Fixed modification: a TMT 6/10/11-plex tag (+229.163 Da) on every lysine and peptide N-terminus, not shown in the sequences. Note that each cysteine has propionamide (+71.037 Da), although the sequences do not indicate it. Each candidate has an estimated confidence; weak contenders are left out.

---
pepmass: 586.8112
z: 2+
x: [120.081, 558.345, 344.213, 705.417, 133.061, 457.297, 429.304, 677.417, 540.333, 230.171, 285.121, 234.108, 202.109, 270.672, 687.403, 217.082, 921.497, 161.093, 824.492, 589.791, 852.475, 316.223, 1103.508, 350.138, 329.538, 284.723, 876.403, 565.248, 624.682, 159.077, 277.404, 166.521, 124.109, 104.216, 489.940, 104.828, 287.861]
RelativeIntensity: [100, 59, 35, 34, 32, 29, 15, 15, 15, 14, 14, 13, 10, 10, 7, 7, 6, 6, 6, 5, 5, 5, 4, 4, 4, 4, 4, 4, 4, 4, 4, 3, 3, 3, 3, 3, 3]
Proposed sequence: NITFFSTN [almost certain]
Molecular formula: C51[13C]4H82N11[15N]O16
Error: +0.2 ppm
Bonds covered: 7 of 7
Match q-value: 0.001
Source protein: Sodium/potassium-transporting ATPase subunit alpha-3 (Atp1a3, Q6PIC6)
Position in protein: 231-238
Neutral mass: 1171.608 Da
Termini: one end was not made by the enzyme
Identified fragments: 120.081 -> imm. F | 133.061 -> y(1) | 217.082 -> y(2)-NH3 | 230.171 -> tag ion | 234.108 -> y(2) | 344.213 -> b(1) | 429.304 -> a(2) | 457.297 -> b(2) | 540.333 -> b(3)-H2O | 558.345 -> b(3) | 677.417 -> a(4) | 687.403 -> b(4)-H2O | 705.417 -> b(4) | 824.492 -> a(5) | 852.475 -> b(5) | 921.497 -> b(6)-H2O

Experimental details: Taxonomy: Mus musculus. Myelin purified from brain by sucrose gradient; acetone precipitation, DTT reduction, acrylamide alkylation, trypsin digestion, TMTsixplex labelling, OFFGEL fractionation (12 fractions), StageTip desalting; Easy-nLC C18 60 min gradient, Orbitrap Velos HCD top10. The proteins had been digested by trypsin. The instrument used was LTQ Orbitrap Velos. Note that fragments of known charge are reported as if singly charged.